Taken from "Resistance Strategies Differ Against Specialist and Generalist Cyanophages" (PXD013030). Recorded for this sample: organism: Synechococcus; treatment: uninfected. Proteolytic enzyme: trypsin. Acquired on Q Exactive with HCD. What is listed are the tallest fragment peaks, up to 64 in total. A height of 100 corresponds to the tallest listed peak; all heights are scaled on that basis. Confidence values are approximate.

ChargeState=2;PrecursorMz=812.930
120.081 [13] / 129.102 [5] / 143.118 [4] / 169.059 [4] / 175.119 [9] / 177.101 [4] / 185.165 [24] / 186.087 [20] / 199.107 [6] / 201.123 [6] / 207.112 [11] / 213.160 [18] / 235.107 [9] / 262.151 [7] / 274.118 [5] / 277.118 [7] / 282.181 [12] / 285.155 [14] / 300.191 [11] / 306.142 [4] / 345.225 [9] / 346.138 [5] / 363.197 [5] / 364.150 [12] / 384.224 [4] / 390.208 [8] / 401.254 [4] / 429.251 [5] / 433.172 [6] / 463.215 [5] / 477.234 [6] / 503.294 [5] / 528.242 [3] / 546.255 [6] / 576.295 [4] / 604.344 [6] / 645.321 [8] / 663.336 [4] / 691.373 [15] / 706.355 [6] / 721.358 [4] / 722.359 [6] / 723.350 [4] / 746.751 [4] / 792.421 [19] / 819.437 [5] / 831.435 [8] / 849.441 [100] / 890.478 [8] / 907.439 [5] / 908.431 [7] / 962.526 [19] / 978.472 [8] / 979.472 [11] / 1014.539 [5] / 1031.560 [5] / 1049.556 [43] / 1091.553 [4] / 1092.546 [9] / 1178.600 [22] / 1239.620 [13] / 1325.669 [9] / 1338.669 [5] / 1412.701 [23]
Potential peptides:
1. VLSFESIGTSTLQSR (confidence 0.99)
Theoretical neutral mass: 1623.8468 Da
Bond coverage: 13 of 14
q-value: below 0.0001
Neutral mass: 1623.845 Da
Stretches of unproven order: V1-L2
Labelled peaks: 120.08 (imm(F)); 175.12 (y1); 185.17 (a2); 201.12 (LS internal); 207.11 (SF-28 internal); 213.16 (b2); 235.11 (SF internal); 262.15 (y2); 277.12 (FE internal); 282.18 (b3-18); 300.19 (b3); 346.14 (SFE-18 internal); 364.15 (SFE internal); 390.21 (y3); 429.25 (b4-18); 477.23 (LSFE internal); 503.29 (y4); 604.34 (y5); 645.32 (b6-18); 663.34 (b6); 691.37 (y6); 792.42 (y7); 831.44 (y8-18); 849.44 (y8); 962.53 (y9); 1049.56 (y10); 1178.60 (y11); 1325.67 (y12); 1412.70 (y13)